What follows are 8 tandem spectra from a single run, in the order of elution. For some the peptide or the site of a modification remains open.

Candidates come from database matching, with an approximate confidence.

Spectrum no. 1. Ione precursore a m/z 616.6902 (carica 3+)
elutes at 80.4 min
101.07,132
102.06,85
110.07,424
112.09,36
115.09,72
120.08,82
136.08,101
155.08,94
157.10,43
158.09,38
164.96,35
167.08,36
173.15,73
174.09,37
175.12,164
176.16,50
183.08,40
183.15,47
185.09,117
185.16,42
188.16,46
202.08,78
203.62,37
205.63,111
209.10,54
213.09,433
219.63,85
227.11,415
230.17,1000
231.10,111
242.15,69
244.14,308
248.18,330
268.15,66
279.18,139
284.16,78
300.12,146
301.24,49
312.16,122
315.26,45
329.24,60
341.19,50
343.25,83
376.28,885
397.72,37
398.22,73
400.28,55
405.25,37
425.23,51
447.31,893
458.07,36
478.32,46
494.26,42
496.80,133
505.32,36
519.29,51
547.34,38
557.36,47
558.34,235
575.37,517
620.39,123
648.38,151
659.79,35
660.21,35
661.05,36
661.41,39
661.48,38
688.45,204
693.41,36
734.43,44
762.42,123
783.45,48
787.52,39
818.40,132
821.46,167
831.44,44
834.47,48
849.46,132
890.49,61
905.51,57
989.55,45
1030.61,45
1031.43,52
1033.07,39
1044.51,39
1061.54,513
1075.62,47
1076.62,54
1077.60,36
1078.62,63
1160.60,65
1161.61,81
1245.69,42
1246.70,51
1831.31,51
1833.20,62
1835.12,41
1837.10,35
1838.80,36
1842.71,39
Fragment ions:
376.28  y1
447.31  y2
575.37  y3
688.45  y4
787.52  y5
244.14  b2
341.19  b3
219.63  b4²⁺
268.15  b5²⁺
648.38  b6
762.42  b7
849.46  b8
425.23  b8²⁺
1061.54  b10
1160.60  b11
557.36  y3-H2O
558.34  y3-NH3
227.11  b2-NH3
831.44  b8-H2O
1044.51  b10-NH3
620.39  a6
734.43  a7
821.46  a8
157.10  int(SP-CO)
167.08  int(SP-H2O)
174.09  int(NS-CO)
185.09  int(SP)
202.08  int(NS)
213.09  int(PD)
242.15  int(LQ)
300.12  int(SPD)
312.16  int(PDV)
405.25  int(PPPI)
519.29  int(PPPIN)
101.07  imm Q
112.09  imm R-NH3
230.17  tag ion
1161.61  b11+i
Best hit: SRPPPINSPDVLQAK[+229.1629] (prob. 99%)
Source protein: Protein mono-ADP-ribosyltransferase PARP3 (Parp3, Q3ULW8)
Stretches of unproven order: S1-R2, P9-D10

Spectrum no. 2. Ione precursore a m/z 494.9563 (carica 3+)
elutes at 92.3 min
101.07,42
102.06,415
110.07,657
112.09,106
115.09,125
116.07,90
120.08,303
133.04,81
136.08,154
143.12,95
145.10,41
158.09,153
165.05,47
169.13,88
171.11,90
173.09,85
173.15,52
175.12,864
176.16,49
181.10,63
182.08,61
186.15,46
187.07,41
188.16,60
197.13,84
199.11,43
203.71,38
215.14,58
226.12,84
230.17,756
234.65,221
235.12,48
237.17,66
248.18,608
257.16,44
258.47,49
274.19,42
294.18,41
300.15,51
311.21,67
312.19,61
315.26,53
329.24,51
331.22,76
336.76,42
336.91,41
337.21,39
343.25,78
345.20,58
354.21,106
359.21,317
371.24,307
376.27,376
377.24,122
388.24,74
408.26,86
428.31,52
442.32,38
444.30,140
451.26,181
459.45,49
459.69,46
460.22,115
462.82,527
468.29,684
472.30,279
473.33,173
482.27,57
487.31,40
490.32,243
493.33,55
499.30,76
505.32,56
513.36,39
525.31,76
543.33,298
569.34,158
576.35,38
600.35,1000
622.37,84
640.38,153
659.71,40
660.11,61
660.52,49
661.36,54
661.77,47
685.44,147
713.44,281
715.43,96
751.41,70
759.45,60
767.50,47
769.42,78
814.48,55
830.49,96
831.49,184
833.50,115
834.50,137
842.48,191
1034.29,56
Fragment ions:
175.12  y1
274.19  y2
371.24  y3
468.29  y4
234.65  y4²⁺
569.34  y5
640.38  y6
769.42  y7
359.21  b1
472.30  b2
543.33  b3
600.35  b4
713.44  b5
842.48  b6
158.09  y1-NH3
257.16  y2-NH3
354.21  y3-NH3
451.26  y4-NH3
622.37  y6-H2O
751.41  y7-H2O
331.22  a1
444.30  a2
685.44  a5
814.48  a6
294.18  int(PPV)
300.15  int(GLE)
102.06  imm E
112.09  imm R-NH3
230.17  tag ion
Best hit: [+229.1629]-EIAGLEATPPVR with an M+1 precursor (prob. 99%)
Source protein: Inactive tyrosine-protein kinase PEAK1 (Peak1, Q69Z38)
Stretches of unproven order: none

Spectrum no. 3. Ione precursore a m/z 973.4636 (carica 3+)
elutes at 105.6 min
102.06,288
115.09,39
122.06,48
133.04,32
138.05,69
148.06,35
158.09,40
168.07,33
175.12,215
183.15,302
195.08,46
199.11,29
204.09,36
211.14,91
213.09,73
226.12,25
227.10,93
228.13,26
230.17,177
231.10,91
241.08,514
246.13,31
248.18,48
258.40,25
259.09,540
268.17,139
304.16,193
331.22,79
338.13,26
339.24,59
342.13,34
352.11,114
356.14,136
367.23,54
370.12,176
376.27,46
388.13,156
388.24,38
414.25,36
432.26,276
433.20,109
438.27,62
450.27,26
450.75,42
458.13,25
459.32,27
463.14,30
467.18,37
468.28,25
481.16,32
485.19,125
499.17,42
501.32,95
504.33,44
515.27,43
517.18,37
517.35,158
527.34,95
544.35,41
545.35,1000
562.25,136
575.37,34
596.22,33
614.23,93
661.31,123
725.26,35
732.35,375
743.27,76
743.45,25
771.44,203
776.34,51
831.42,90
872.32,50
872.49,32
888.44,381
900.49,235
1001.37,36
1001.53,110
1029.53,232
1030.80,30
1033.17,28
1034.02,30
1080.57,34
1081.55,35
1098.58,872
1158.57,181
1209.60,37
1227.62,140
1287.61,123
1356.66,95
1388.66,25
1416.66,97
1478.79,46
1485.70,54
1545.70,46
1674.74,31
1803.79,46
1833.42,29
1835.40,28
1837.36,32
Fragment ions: none made
Best hit: not identified

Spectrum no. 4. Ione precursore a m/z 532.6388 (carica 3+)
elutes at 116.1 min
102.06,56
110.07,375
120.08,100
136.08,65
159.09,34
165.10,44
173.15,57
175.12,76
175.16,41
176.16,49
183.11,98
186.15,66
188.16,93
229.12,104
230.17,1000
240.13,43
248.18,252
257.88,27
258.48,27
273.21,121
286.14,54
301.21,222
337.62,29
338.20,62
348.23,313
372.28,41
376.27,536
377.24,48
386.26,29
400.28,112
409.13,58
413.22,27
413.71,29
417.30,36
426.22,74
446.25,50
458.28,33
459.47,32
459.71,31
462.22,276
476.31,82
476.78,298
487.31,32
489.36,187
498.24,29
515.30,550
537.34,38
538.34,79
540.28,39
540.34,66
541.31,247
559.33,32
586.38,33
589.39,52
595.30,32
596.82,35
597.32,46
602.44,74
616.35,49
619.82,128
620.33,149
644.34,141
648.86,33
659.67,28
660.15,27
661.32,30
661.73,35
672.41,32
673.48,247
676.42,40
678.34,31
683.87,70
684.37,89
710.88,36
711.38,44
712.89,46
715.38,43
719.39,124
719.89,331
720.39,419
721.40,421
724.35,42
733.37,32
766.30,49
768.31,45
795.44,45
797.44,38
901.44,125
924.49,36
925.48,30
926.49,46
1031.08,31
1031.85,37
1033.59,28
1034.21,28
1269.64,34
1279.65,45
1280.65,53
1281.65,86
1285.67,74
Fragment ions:
376.27  y1
489.36  y2
602.44  y3
673.48  y4
476.78  y7²⁺
541.31  y8²⁺
301.21  b1
400.28  b2
515.30  b3
644.34  b4
715.38  b5
273.21  a1
372.28  a2
487.31  a3
616.35  a4
409.13  int(EAAD[+21.9819])
102.06  imm E
230.17  tag ion
Best hit: [+229.1629]-AVDEAADALLK[+229.1629] + a sodium ion in place of a proton (+21.982 Da) (site open) (prob. 90%)
Source protein: MICOS complex subunit Mic60 (Immt, Q8CAQ8)

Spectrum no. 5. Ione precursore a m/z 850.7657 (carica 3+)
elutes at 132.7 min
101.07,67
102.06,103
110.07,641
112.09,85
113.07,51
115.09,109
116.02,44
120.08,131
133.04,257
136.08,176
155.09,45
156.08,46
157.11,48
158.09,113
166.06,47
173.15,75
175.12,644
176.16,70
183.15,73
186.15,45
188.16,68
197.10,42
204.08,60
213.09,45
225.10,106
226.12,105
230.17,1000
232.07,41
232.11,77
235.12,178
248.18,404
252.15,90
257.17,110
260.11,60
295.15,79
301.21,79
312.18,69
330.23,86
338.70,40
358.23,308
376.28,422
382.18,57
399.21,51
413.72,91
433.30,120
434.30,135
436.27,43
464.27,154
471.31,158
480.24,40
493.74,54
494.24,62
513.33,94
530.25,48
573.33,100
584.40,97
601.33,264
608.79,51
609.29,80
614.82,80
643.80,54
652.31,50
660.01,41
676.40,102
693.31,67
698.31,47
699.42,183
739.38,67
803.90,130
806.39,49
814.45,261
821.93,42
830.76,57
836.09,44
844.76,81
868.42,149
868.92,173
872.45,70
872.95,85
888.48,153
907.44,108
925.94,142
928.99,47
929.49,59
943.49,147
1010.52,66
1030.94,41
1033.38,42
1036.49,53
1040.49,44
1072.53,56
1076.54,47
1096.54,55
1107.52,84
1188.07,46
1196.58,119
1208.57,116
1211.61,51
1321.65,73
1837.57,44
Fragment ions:
175.12  y1
312.18  y2
399.21  y3
530.25  y4
693.31  y5
806.39  y6
907.44  y7
1036.49  y8
1107.52  y9
1208.57  y10
1321.65  y11
739.38  y12²⁺
803.90  y13²⁺
868.42  y14²⁺
925.94  y15²⁺
1096.54  y18²⁺
358.23  b1
471.31  b2
584.40  b3
699.42  b4
814.45  b5
943.49  b6
1072.53  b7
614.82  b8²⁺
821.93  b12²⁺
872.45  b13²⁺
928.99  b14²⁺
1010.52  b15²⁺
157.11  y1-H2O
158.09  y1-NH3
295.15  y2-NH3
382.18  y3-NH3
1211.61  b8-NH3
330.23  a1
844.76  parent-NH3³⁺
197.10  int(SH-CO)
225.10  int(SH)
101.07  imm Q
102.06  imm E
110.07  imm H
112.09  imm R-NH3
136.08  imm Y
230.17  tag ion
868.92  y14²⁺+i
872.95  b13²⁺+i
929.49  b14²⁺+i
Best hit: [+229.1629]-QLLDDEERITAETLYMSHR with an M+1 precursor (prob. 99%)
Source protein: Extended synaptotagmin-1 (Esyt1, Q3U7R1)
Stretches of unproven order: none

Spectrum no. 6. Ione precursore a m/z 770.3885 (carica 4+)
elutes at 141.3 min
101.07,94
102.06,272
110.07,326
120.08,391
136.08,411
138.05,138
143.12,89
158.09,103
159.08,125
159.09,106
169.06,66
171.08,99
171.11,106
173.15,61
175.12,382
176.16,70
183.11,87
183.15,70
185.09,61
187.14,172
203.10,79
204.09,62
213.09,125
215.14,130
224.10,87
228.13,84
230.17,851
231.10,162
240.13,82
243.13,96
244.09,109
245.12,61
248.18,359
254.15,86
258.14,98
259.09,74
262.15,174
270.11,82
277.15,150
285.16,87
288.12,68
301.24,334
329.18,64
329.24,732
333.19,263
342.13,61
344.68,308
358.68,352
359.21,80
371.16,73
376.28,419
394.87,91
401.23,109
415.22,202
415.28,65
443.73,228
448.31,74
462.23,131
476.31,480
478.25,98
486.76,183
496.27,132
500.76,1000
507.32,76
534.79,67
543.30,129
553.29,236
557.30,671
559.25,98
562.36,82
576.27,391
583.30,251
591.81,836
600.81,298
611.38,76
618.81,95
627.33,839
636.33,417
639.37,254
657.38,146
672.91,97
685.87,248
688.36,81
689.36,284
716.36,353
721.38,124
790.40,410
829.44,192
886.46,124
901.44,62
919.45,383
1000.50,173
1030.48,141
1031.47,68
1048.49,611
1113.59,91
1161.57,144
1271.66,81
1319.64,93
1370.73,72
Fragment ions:
175.12  y1
262.15  y2
333.19  y3
462.23  y4
576.27  y5
689.36  y6
790.40  y7
919.45  y8
1048.49  y9
1161.57  y10
1319.64  y12
359.21  b1
496.27  b2
553.29  b3
277.15  b3²⁺
716.36  b4
358.68  b4²⁺
829.44  b5
415.22  b5²⁺
886.46  b6
443.73  b6²⁺
1000.50  b7
500.76  b7²⁺
1113.59  b8
557.30  b8²⁺
600.81  b9²⁺
1271.66  b10
636.33  b10²⁺
1370.73  b11
685.87  b11²⁺
721.38  b12²⁺
158.09  y1-NH3
245.12  y2-NH3
559.25  y5-NH3
901.44  y8-H2O
1030.48  y9-H2O
591.81  b9-H2O²⁺
627.33  b10-H2O²⁺
688.36  a4
143.12  int(LG-CO)
159.08  int(SA)
171.11  int(LG)
187.14  int(TI-CO)
203.10  int(TE-CO)
213.09  int(TE-H2O)
215.14  int(TI)
228.13  int(NL)
231.10  int(TE)
240.13  int(SAV-H2O)
243.13  int(IE)
244.09  int(NE)
258.14  int(SAV)
259.09  int(EE)
270.11  int(TEG-H2O)
285.16  int(LGN)
288.12  int(TEG)
329.18  int(TLN)
102.06  imm E
110.07  imm H
136.08  imm Y
230.17  tag ion
Best hit: [+229.1629]-EHGYLGNLSAVASTEGTIEETLNEASR with an M+1 precursor (prob. 99%)
Source protein: Reticulon-4 (Rtn4, Q99P72)
Stretches of unproven order: S13-E15, G16-T17

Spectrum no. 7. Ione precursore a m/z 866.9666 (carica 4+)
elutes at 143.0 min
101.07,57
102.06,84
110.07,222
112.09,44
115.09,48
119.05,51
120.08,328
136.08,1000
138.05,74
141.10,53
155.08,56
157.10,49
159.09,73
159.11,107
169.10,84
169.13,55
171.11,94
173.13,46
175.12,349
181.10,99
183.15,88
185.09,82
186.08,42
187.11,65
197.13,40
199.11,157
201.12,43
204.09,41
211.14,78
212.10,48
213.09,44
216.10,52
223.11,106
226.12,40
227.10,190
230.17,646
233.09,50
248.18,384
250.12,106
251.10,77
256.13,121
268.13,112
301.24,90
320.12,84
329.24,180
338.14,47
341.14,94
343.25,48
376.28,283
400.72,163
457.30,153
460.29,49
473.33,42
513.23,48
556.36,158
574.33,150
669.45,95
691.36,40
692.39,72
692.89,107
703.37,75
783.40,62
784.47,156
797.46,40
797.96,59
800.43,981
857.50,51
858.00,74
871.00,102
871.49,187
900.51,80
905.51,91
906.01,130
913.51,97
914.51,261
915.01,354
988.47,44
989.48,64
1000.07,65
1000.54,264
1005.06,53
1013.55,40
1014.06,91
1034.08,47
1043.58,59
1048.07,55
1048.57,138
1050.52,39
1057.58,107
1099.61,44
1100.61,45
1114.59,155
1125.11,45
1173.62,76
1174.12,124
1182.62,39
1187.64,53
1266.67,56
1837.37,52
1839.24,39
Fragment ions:
175.12  y1
460.29  y4
574.33  y5
703.37  y6
800.43  y7
400.72  y7²⁺
913.51  y8
1000.54  y9
1099.61  y10
329.24  b1
457.30  b2
556.36  b3
669.45  b4
784.47  b5
1114.59  b8
692.39  b10²⁺
797.46  b12²⁺
871.00  b13²⁺
914.51  b14²⁺
1013.55  b16²⁺
783.40  y7-NH3
905.51  b14-H2O²⁺
906.01  b14-NH3²⁺
1048.07  b17-H2O²⁺
1048.57  b17-NH3²⁺
1173.62  b19-NH3²⁺
1266.67  b21-NH3²⁺
301.24  a1
157.10  int(SP-CO)
159.11  int(SV-CO)
169.10  int(SV-H2O)
171.11  int(PT-CO)
173.13  int(SL-CO)
181.10  int(PT-H2O)
183.15  int(PL-CO)
185.09  int(SP)
187.11  int(SV)
199.11  int(PT)
201.12  int(SL)
211.14  int(PL)
216.10  int(TN)
223.11  int(SY-CO)
227.10  int(PE)
233.09  int(SY-H2O)
251.10  int(SY)
320.12  int(SYS-H2O)
338.14  int(SYS)
341.14  int(PEN)
513.23  int(PENTA)
101.07  imm Q
102.06  imm E
112.09  imm R-NH3
120.08  imm F
136.08  imm Y
230.17  tag ion
692.89  b10²⁺+i
797.96  b12²⁺+i
871.49  b13²⁺+i
915.01  b14²⁺+i
1014.06  b16²⁺+i
1100.61  y10+i
1174.12  b19-NH3²⁺+i
Best hit: [+229.1629]-VQVLDTNDLRPLFSPTSYSVSLPENTAIR with an M+3 precursor (prob. 98%)
Source protein: FAT atypical cadherin 1 (Fat1, A0A1L1SQU7)
Stretches of unproven order: T6-D8, L9-R10, P11-L12, P15-T16, S17-S19, T26-I28

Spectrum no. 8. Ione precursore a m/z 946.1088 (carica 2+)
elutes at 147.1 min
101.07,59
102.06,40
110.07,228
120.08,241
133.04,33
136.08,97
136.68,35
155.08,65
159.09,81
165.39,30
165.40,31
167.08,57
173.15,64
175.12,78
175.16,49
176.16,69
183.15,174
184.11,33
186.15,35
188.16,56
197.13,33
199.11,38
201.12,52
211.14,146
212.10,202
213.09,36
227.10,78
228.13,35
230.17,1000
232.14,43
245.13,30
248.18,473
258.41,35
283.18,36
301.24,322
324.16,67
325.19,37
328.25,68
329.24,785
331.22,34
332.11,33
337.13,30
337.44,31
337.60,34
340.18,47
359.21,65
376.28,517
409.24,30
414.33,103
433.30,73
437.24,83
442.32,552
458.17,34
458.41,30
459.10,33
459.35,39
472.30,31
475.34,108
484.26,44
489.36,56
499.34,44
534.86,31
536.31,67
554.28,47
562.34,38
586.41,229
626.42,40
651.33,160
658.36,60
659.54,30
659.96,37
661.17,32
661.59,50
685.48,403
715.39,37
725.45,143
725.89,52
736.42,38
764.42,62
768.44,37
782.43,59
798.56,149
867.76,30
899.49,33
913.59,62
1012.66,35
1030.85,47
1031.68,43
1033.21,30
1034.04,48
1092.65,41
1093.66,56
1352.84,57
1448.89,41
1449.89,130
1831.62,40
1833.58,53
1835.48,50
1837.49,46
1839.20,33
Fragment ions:
376.28  y1
475.34  y2
685.48  y4
798.56  y5
913.59  y6
1012.66  y7
1448.89  y11
329.24  b1
442.32  b2
1092.65  b8
301.24  a1
414.33  a2
324.16  int(PPE)
340.18  int(PEL)
437.24  int(LPPE)
536.31  int(PPELV)
554.28  int(PELVD)
651.33  int(PPELVD)
102.06  imm E
230.17  tag ion
1093.66  b8+i
1449.89  y11+i
Best hit: [+229.1629]-VLPPELVDLPLVK[+229.1629] with an M+1 precursor (prob. 99%)
Source protein: Leucine-rich repeat and calponin homology domain-containing protein 1 (Lrch1, P62046)
Stretches of unproven order: P3-L6, P10-L11

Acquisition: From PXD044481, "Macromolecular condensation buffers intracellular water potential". Species: Mus musculus. Recorded for this sample: material: primary lung fibroblasts; tmt channels: control, hypoosmotic, hyperosmotic, low temperature, high temperature (duplicates) mixed in one run. Proteins were cut into peptides with trypsin. Precursors were fragmented using HCD; instrument: Q Exactive.